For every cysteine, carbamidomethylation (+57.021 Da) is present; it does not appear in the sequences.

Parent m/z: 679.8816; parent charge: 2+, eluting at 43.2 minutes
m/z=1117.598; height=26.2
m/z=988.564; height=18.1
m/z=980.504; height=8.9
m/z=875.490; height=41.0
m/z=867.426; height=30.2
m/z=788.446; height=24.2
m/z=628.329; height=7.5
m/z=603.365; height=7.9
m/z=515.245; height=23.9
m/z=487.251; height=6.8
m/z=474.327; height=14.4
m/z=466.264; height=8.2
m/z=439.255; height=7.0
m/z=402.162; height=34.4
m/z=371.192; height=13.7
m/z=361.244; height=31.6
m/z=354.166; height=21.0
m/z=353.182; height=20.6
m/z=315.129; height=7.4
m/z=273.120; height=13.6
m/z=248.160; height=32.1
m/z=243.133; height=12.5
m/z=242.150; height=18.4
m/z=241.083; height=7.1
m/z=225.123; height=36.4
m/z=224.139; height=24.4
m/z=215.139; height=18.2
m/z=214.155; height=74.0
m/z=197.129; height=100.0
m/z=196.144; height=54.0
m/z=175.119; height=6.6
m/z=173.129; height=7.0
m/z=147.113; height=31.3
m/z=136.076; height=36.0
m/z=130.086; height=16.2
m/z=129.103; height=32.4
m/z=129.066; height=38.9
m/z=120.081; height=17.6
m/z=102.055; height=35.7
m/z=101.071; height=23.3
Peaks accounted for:
m/z 147.113: y_1 +K
m/z 248.160: y_2 +T
m/z 361.244: y_3 +L
m/z 474.327: y_4 +I
m/z 603.365: y_5 +E
m/z 788.446: y_7 +GQ
m/z 875.490: y_8 +S
m/z 988.564: y_9 +I
m/z 1117.598: y_10 +E
m/z 242.150: b_2 +QI
m/z 371.192: b_3 +E
m/z 628.329: b_6 +ISG
m/z 129.103: y_1-H2O
m/z 130.086: y_1-NH3
m/z 224.139: b_2-H2O
m/z 225.123: b_2-NH3
m/z 353.182: b_3-H2O
m/z 354.166: b_3-NH3
m/z 466.264: b_4-H2O
m/z 867.426: b_8-H2O
m/z 980.504: b_9-H2O
m/z 101.071: a_1
m/z 214.155: a_2
m/z 197.129: LT-H2O internal
m/z 215.139: LT internal
m/z 243.133: IE internal
m/z 273.120: SGQ internal
m/z 315.129: GQE internal
m/z 402.162: SGQE internal
m/z 102.055: immonium E
Rank 1: QIEISGQEILTK
Certainty: 70%
Also possible: QLEISGQEILTK, 25%
Leucine and isoleucine cannot be told apart here.
Measured neutral mass: 1357.749 Da

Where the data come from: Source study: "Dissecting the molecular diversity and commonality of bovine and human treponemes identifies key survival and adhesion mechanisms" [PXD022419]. Conditions of this sample: organism: Treponema pedis; material: cell pellet. The proteins underwent trypsin digestion. Source instrument: Q Exactive.